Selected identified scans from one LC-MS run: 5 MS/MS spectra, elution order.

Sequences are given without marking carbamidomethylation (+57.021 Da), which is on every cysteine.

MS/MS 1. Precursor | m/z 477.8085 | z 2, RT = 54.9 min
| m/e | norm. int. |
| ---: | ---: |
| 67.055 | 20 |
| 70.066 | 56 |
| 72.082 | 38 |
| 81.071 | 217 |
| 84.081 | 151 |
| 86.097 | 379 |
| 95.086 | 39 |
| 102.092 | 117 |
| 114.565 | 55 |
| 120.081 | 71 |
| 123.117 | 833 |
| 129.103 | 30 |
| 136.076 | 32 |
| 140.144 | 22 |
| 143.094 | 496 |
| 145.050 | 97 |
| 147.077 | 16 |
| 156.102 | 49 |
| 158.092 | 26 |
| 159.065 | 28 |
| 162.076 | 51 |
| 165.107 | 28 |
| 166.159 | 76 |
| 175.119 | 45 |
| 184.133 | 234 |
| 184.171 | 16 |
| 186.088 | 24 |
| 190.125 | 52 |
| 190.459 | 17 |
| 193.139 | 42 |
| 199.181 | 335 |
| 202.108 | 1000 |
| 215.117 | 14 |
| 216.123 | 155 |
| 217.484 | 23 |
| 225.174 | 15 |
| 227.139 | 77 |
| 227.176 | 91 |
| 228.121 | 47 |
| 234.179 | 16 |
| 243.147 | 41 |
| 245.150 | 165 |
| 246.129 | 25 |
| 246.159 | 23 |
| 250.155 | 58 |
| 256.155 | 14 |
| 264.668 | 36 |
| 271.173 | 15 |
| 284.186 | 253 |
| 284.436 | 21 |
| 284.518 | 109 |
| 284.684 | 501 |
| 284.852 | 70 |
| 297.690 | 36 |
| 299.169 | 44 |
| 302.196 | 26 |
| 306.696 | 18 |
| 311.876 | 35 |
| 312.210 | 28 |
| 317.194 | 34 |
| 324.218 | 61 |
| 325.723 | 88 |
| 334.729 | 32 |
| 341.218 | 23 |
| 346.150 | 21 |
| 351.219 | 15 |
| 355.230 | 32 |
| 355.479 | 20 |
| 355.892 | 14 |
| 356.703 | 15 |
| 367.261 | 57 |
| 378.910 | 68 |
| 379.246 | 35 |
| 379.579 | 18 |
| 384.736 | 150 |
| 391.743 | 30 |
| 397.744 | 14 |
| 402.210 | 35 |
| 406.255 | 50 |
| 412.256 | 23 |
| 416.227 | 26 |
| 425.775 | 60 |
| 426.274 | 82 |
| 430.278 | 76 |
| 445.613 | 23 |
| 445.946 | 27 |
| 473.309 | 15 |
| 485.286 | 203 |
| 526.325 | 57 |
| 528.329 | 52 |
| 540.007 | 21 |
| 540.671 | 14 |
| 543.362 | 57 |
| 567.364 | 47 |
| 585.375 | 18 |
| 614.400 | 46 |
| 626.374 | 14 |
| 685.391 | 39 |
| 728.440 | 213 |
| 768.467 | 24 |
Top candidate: LINALIAAR - 99%
Matched intensity: 16% | Backbone bonds with an ion: 7 of 8 | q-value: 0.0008
Ions assigned:
- imm L/I, 86.097
- y1-17, 158.092
- y1, 175.119
- a2, 199.181
- b2, 227.176
- y2, 246.159
- y3, 317.194
- b3, 341.218
- b4, 412.256
- y4, 430.278
- y5, 543.362
- y6, 614.400
- y7, 728.440

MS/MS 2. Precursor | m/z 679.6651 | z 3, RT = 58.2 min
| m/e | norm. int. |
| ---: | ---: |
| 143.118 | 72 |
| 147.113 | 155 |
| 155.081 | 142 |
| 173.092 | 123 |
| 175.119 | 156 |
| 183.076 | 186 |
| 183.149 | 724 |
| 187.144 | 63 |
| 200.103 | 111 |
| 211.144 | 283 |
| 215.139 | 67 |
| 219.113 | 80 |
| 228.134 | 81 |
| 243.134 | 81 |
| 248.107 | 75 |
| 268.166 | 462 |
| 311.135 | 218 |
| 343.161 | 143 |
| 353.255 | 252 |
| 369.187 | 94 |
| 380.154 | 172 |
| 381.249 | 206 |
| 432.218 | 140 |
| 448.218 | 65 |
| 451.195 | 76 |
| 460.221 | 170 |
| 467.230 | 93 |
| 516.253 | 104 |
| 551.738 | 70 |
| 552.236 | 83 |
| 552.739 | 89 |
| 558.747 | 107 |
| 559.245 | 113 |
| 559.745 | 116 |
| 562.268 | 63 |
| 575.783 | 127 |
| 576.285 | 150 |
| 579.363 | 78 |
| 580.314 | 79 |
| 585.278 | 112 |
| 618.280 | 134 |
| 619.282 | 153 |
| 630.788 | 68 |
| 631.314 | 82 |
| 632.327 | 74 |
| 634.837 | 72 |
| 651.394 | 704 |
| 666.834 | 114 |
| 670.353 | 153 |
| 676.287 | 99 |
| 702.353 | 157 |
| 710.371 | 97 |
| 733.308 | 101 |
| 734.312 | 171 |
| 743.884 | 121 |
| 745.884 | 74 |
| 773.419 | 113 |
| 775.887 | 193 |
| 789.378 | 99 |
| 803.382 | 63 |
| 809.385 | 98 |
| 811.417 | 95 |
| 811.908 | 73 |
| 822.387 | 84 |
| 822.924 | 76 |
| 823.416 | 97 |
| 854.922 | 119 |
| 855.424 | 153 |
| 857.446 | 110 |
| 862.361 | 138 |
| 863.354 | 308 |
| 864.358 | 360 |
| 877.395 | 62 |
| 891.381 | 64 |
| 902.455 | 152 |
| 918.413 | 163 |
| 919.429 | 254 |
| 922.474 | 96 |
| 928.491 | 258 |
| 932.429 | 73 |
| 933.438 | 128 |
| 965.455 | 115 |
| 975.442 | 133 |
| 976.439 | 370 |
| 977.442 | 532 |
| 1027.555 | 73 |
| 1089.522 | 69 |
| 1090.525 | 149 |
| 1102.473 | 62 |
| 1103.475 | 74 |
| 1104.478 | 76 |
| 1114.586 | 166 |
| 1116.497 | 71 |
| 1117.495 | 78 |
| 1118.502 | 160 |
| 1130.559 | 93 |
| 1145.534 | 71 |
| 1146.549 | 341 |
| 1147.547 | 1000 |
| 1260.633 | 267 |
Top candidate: EAQSAFAAM[Oxidation]SVAYDRYLK - 90%
Matched intensity: 17% | Backbone bonds with an ion: 12 of 17 | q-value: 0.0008
Ions assigned:
- y1, 147.113
- a2, 173.092
- b2-18, 183.076
- b3-18, 311.135
- y4, 579.363
- y10^2, 631.314
- y11-64^2, 634.837
- y11^2, 666.834
- y12-64^2, 670.353
- y12^2, 702.353
- y13-64^2, 743.884
- y13^2, 775.887
- y14^2, 811.417
- y15-64^2, 822.924
- y15^2, 854.922
- y15^2+i, 855.424
- y6, 857.446
- y7, 928.491
- y8, 1027.555
- y9, 1114.586

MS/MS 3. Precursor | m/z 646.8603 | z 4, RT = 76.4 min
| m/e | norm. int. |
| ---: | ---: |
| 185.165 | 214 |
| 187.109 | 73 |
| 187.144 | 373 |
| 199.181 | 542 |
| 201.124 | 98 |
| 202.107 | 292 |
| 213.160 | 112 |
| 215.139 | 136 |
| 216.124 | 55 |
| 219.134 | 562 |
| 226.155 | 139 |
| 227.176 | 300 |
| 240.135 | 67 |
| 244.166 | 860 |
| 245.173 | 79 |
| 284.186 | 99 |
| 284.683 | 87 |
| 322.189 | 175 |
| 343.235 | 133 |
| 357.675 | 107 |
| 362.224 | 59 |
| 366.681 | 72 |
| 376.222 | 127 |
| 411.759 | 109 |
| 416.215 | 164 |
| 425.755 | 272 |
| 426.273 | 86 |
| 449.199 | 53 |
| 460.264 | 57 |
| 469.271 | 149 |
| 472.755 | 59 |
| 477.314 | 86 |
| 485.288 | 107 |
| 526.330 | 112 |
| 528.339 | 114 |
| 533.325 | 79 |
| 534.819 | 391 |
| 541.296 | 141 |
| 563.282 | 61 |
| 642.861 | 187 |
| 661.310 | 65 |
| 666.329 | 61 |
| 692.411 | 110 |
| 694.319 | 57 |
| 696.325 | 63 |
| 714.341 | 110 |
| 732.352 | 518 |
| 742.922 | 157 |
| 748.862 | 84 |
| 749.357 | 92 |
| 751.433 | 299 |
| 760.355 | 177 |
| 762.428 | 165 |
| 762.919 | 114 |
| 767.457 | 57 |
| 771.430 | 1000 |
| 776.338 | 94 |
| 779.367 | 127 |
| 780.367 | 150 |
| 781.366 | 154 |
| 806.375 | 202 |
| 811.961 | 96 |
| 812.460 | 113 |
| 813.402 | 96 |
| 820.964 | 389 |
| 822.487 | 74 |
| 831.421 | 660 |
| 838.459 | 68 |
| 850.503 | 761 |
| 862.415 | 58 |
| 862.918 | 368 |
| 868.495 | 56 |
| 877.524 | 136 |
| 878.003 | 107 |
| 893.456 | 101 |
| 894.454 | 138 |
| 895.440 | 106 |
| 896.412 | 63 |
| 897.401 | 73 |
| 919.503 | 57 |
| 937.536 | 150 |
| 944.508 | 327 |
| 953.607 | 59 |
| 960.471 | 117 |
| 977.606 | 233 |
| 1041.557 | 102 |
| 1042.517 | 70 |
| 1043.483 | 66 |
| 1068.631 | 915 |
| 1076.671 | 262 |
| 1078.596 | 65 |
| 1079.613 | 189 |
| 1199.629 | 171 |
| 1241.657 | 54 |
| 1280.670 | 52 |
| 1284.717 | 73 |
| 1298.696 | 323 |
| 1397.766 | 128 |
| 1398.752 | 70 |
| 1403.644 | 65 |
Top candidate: NKETSTAVLVGTVTDDVRLLEVPK - 90%
Matched intensity: 40% | Backbone bonds with an ion: 11 of 23 | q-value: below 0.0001
Ions assigned:
- y2-18, 226.155
- y2, 244.166
- y3, 343.235
- b7-18^2, 357.675
- b7^2, 366.681
- b8^2, 416.215
- b9^2, 472.755
- y8^2, 477.314
- y9^2, 534.819
- y11^2, 642.861
- b6, 661.310
- b7-18, 714.341
- b7, 732.352
- y13^2, 742.922
- y14-18^2, 762.428
- y14-17^2, 762.919
- y14^2, 771.430
- y15-18^2, 811.961
- y15-17^2, 812.460
- b8-18, 813.402
- y15^2, 820.964
- b8, 831.421
- y16-18^2, 868.495
- b9, 944.508
- y8, 953.607
- y9, 1068.631
- y11, 1284.717

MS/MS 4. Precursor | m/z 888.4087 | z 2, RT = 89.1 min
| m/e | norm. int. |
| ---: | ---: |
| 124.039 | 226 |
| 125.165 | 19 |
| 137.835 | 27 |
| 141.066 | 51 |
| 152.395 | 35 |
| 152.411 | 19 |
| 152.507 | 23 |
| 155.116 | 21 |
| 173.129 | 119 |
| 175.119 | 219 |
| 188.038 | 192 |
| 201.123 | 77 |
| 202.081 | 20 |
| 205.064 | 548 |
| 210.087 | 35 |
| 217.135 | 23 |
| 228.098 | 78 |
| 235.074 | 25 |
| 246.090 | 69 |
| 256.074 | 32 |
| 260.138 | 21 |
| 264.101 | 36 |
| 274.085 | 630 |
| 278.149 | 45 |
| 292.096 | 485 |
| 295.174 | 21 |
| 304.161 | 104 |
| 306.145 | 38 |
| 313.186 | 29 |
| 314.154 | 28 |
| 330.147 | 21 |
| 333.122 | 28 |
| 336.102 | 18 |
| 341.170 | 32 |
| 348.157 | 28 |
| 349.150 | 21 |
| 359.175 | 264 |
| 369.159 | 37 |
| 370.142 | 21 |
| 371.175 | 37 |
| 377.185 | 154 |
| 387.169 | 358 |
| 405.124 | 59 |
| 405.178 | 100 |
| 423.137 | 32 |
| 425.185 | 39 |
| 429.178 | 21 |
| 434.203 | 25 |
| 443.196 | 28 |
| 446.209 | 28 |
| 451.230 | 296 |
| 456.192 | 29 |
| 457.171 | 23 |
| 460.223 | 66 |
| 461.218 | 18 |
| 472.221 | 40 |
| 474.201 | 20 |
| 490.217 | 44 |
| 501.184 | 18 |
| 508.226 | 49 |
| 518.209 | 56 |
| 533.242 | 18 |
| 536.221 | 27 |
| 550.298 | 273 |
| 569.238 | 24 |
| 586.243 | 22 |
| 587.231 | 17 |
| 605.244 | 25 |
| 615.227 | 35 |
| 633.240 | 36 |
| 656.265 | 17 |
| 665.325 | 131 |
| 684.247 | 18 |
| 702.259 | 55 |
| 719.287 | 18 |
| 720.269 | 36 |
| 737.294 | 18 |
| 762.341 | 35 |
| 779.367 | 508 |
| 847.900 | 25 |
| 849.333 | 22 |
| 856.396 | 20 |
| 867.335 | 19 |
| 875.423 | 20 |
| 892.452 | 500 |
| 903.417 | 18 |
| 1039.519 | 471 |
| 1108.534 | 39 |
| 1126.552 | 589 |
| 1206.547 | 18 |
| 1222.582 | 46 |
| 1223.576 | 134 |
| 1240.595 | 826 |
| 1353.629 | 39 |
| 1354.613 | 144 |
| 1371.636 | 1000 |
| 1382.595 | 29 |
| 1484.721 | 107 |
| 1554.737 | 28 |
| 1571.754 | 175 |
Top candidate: GM[Oxidation]SIMNSFINDVFER - 99%
Matched intensity: 84% | Backbone bonds with an ion: 13 of 14 | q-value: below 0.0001
Ions assigned:
- b2-64, 141.066
- int. SI-28, 173.129
- y1, 175.119
- int. SI, 201.123
- int. NS, 202.081
- b2, 205.064
- b3-64, 228.098
- int. M[Oxidation]S, 235.074
- int. MN, 246.090
- a3, 264.101
- b3-18, 274.085
- b3, 292.096
- y2, 304.161
- int. M[Oxidation]SI-18, 330.147
- int. MNS, 333.122
- int. M[Oxidation]SI, 348.157
- int. NSF, 349.150
- int. IMN, 359.175
- a4, 377.185
- b4-18, 387.169
- b4, 405.178
- y3-17, 434.203
- int. SIMN, 446.209
- y3, 451.230
- b5-64, 472.221
- a5, 508.226
- b5-18, 518.209
- b5, 536.221
- y4, 550.298
- b6-17, 633.240
- y5, 665.325
- b7-18, 719.287
- b7-17, 720.269
- b7, 737.294
- y6-17, 762.341
- y6, 779.367
- b8-17, 867.335
- y7-17, 875.423
- y7, 892.452
- y8, 1039.519
- y9-18, 1108.534
- y9, 1126.552
- y10-18, 1222.582
- y10-17, 1223.576
- y10, 1240.595
- y11-18, 1353.629
- y11-17, 1354.613
- y11, 1371.636
- y12, 1484.721
- y13-17, 1554.737
- y13, 1571.754

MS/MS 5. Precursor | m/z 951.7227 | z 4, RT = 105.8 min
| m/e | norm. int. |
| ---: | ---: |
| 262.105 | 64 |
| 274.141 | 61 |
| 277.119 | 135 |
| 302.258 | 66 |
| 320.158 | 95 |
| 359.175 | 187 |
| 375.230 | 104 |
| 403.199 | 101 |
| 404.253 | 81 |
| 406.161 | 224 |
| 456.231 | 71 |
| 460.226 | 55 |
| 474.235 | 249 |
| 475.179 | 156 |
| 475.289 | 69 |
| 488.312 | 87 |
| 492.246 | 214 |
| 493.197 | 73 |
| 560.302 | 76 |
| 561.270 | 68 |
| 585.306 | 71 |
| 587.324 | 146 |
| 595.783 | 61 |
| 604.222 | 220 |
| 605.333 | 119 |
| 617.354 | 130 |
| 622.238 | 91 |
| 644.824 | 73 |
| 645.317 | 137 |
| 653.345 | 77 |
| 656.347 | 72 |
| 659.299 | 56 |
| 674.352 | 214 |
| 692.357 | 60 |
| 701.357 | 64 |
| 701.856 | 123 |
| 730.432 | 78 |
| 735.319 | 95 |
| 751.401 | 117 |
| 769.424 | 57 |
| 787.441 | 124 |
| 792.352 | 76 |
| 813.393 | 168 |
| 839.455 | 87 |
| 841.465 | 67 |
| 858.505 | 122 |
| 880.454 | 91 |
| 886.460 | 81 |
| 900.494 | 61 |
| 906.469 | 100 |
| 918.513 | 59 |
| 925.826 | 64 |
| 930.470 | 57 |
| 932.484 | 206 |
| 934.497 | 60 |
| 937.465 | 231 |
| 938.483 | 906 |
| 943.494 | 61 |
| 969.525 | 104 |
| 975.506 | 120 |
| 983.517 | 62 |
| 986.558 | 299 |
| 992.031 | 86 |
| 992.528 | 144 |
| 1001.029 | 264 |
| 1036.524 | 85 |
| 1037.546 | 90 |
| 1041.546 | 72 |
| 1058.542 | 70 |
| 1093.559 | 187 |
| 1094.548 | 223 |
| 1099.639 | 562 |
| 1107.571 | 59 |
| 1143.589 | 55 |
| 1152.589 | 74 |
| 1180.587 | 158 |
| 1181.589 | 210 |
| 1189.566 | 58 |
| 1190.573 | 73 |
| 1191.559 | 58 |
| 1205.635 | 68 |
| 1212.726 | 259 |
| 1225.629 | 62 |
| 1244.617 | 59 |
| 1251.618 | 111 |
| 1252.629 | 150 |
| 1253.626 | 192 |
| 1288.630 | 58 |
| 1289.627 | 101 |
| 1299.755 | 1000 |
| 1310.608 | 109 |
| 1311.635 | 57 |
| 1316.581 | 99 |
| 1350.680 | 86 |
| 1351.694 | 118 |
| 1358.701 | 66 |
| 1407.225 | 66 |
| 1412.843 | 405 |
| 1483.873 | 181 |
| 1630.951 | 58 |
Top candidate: [Acetyl]-SFESEIGAQPPIGFWDPLGLVTDADQERFDRLR - 90%
Matched intensity: 28% | Backbone bonds with an ion: 15 of 32 | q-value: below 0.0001
Ions assigned:
- b2, 277.119
- b3, 406.161
- y11^3, 474.235
- b4-18, 475.179
- b4, 493.197
- y8^2, 560.302
- b5-18, 604.222
- b5, 622.238
- y10-17^2, 644.824
- y10^2, 653.345
- y11-18^2, 701.856
- b6, 735.319
- b7, 792.352
- y24^3, 938.483
- y16-18^2, 943.494
- y17-18^2, 992.031
- y17-17^2, 992.528
- y17^2, 1001.029
- y18^2, 1058.542
- y32^3, 1225.629
- y21-18^2, 1244.617
- y21^2, 1253.626
- y10-17, 1288.630
- y23^2, 1358.701
- y24^2, 1407.225
Apparently also in the isolation window: NMITGTSQADVAVLVVASGVGEFEAGISK, 3+, precursor 950.82. Ions: b3 359.175, y4 404.253, b4 460.226, y5 475.289, y7 751.401, y9 937.465, y11 1093.559, y12 1180.587, y13 1251.618

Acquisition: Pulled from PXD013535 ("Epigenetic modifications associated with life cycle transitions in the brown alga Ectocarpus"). This one is from Ectocarpus siliculosus. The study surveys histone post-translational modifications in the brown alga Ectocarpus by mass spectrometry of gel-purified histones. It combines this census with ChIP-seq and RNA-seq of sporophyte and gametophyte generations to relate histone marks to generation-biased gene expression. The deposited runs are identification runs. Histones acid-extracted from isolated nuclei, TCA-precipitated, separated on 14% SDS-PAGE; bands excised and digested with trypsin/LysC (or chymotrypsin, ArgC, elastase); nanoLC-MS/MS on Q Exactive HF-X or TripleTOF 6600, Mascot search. The sample: strain: Ec32; material: histones from isolated nuclei; extract: acid-extracted histones, SDS-PAGE gel band, protease digest. Proteins were subjected to digestion with trypsin. Instrument: Q Exactive HF-X; fragmentation: HCD.